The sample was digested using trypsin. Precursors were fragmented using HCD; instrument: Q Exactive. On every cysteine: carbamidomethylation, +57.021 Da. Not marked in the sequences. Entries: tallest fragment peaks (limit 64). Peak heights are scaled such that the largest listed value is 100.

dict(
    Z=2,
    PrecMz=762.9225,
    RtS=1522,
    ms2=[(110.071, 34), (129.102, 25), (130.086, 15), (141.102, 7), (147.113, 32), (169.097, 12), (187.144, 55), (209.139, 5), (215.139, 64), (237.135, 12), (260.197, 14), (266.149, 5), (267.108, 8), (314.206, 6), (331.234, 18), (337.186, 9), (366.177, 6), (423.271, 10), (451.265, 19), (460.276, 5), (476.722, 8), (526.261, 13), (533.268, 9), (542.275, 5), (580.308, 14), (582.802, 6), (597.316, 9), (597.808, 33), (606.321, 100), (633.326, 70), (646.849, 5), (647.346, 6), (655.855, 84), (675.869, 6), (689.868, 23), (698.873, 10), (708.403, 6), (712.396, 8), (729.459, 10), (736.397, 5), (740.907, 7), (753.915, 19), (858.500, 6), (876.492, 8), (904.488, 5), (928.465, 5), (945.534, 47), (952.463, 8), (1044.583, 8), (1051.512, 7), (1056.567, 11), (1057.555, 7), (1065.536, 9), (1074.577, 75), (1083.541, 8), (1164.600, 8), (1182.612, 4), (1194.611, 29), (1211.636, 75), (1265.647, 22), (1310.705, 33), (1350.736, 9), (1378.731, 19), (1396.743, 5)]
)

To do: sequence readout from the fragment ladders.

In neutral form, the 2+ precursor at m/z 762.9225 has a mass of 1523.830 Da.

The y series is read from the C-terminus and starts from water plus a proton (19.018):
y1 147.113: +128.095 = K
y2 260.197: +113.084 = L/I
y3 331.234: +71.037 = A
y4 460.276: +129.042 = E
y6 729.459: +269.183 = a mass that would fit L/I + R
y7 858.500: +129.041 = E
y8 945.534: +87.034 = S
y9 1074.577: +129.043 = E
y10 1211.636: +137.059 = H
y11 1310.705: +99.069 = V
Delta mass, final y ion to intact peptide (MH+): 214.13 = a mass that would fit L/I + T

b ladder (N-terminus first), start = proton (1.007):
b2 215.139: +214.132 = a mass that would fit L/I + T
b3 314.206: +99.067 = V
b4 451.265: +137.059 = H
b5 580.308: +129.043 = E
b? 1194.611: +614.303 = a gap that this step does not resolve
b? 1265.647: +71.036 = A
b? 1378.731: +113.084 = L/I
The last b ion falls 128.10 short of MH+ minus water, which corresponds to K

Together the steps give <gap 214.132>VHESE<gap 269.183>EALK, with each open stretch written as its mass. Any L could be I.

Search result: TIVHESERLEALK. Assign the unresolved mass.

TI weighs 214.132, for the gap of 214.132.
RL weighs 269.185, for the gap of 269.183.
Peptide mass: 1523.831 Da (calculated).

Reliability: very strong, 99%
Marked peaks:
- immonium H, 110.071
- y1-H2O, 129.102
- y1-NH3, 130.086
- y1, 147.113
- a2, 187.144
- int. VH-CO, 209.139
- b2, 215.139
- int. VH, 237.135
- y2, 260.197
- int. HE, 267.108
- b3, 314.206
- y3, 331.234
- int. VHE, 366.177
- a4, 423.271
- b4, 451.265
- y4, 460.276
- b5, 580.308
- y10-H2O^2+, 597.316
- b10^2+, 597.808
- y10^2+, 606.321
- b11^2+, 633.326
- y11-H2O^2+, 646.849
- y11-NH3^2+, 647.346
- y11^2+, 655.855
- b12^2+, 689.868
- y12^2+, 712.396
- y6, 729.459
- parent-H2O^2+, 753.915
- y7, 858.500
- y8, 945.534
- y9-H2O, 1056.567
- y9-NH3, 1057.555
- y9, 1074.577
- b10, 1194.611
- y10, 1211.636
- b11, 1265.647
- y11, 1310.705
- a12, 1350.736
- b12, 1378.731